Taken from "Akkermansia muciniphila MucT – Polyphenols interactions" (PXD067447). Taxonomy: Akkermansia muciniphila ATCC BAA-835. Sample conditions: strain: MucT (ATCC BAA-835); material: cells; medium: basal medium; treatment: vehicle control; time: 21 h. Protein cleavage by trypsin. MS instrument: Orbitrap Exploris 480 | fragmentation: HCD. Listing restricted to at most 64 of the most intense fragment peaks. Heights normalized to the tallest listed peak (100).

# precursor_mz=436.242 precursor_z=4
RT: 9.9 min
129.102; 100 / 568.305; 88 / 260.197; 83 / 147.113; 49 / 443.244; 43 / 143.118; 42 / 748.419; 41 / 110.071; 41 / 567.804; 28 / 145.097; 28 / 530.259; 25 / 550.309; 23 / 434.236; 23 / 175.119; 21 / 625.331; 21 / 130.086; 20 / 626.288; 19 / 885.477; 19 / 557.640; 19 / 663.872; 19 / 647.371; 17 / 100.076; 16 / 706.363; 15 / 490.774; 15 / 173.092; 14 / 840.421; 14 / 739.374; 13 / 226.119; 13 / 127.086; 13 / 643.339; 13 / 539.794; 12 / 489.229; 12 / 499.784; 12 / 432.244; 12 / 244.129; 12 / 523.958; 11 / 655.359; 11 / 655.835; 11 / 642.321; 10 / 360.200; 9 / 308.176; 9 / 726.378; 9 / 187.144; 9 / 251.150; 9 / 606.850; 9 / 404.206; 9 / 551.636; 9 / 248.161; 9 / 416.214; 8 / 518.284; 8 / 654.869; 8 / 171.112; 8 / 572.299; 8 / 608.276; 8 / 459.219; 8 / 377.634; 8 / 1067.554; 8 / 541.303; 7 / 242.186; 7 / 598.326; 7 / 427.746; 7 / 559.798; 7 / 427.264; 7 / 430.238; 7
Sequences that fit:
#1 ATDKNITIHTSKGDIK - 99%
Mods: none | Molecular formula: C74H128N22O26 | Calculated mass: 1740.9370 Da | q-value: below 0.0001 | Source protein: Peptidyl-prolyl cis-trans isomerase (Amuc_1026, B2UQW7) | Protein positions: 2-17 | Species: Akkermansia muciniphila | Residues the ladder does not order: D3-K4, S11-K12, G13-D14
Matched peaks:
110.071: imm H
129.102: y1-H2O
130.086: y1-NH3
145.097: a2
147.113: y1
173.092: b2
242.186: y2-H2O
244.129: int(DK)
251.150: int(IH)
260.197: y2
416.214: b4
432.244: y4
434.236: y8-H2O^2
443.244: y8^2
459.219: int(TDKN)
490.774: y9-H2O^2
499.784: y9^2
523.958: y14^3
530.259: b5
541.303: y10-H2O^2
550.309: y10^2
557.640: y15^3
606.850: y11^2
625.331: b6-H2O
643.339: b6
647.371: y6
654.869: y12-H2O^2
655.359: y12-NH3^2
663.872: y12^2
726.378: b7-H2O
748.419: y7
885.477: y8